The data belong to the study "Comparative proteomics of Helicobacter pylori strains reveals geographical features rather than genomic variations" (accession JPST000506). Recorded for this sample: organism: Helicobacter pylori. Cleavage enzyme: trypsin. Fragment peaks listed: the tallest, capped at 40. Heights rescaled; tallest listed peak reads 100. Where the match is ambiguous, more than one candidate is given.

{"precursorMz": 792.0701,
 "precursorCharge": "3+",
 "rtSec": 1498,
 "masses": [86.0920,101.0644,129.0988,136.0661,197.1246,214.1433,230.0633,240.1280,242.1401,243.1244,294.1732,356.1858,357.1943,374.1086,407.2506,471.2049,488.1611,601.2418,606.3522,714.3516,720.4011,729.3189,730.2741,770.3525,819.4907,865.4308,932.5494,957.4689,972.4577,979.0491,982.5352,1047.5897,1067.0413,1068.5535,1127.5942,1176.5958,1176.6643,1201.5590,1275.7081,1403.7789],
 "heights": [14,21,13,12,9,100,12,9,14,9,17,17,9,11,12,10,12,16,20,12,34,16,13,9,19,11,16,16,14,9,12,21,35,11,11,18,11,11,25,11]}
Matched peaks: 606.3522 -> y(5) | 720.4011 -> y(6) +N | 932.5494 -> y(8) +LV | 1047.5897 -> y(9) +D | 1275.7081 -> y(11) +VE | 1403.7789 -> y(12) +K | 1067.0413 -> y(18)^2 | 356.1858 -> b(3) +[+57.0215]-ALN | 729.3189 -> b(6) +DEE | 488.1611 -> int. NDEE
Peptide candidates: {"[+57.0215]-ALNDEELEKVEDLVNAQIFK": "35%"}